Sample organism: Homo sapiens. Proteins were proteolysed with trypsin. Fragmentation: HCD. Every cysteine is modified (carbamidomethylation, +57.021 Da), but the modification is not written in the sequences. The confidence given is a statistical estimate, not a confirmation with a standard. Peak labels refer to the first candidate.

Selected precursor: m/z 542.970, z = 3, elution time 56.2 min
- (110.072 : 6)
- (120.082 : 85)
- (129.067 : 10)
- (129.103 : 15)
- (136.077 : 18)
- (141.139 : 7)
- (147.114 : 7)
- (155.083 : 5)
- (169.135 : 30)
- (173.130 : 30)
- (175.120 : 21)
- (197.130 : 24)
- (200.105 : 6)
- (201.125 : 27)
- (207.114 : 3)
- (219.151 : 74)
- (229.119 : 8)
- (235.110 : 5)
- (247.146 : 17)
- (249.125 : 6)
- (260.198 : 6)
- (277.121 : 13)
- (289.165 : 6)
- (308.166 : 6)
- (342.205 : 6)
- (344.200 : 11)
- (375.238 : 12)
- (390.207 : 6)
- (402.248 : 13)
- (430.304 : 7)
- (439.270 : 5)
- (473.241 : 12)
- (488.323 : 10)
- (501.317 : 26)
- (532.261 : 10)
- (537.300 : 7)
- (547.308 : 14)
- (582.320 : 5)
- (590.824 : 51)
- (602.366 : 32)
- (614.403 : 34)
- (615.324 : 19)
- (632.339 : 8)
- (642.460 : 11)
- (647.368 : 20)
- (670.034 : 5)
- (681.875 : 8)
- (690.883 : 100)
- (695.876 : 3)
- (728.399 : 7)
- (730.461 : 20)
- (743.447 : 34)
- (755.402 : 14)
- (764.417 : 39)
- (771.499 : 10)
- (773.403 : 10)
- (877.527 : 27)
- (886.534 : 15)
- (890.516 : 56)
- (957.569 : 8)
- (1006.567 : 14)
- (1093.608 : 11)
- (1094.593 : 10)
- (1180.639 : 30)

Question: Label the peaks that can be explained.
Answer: 120.08 immonium F, 173.13 internal SL-CO, 175.12 y1, 201.13 internal SL, 207.11 internal FS-CO, 219.15 a2, 235.11 internal FS, 247.15 b2, 249.13 internal EF-CO, 277.12 internal EF, 375.24 y3, 439.27 y7++, 488.32 y4, 537.30 precursor-NH3+++, 547.31 y9++, 590.82 y10++, 602.37 y5, 647.37 y11++, 681.88 y12-H2O++, 690.88 y12++, 730.46 y6, 764.42 y13++, 877.53 y7, 1006.57 y8, 1093.61 y9, 1180.64 y10

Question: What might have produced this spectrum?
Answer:
* VFSLSSEFKNITVR: 0.99

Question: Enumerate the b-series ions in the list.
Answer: b2.

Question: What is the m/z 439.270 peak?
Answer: m/z 439.270, ion y7++, the last 7 residues (FKNITVR), charge 2+.

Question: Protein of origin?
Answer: U5 small nuclear ribonucleoprotein 200 kDa helicase (SNRNP200, O75643), residues 1017 to 1030.

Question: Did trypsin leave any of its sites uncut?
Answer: 1; cleavage was missed after K9.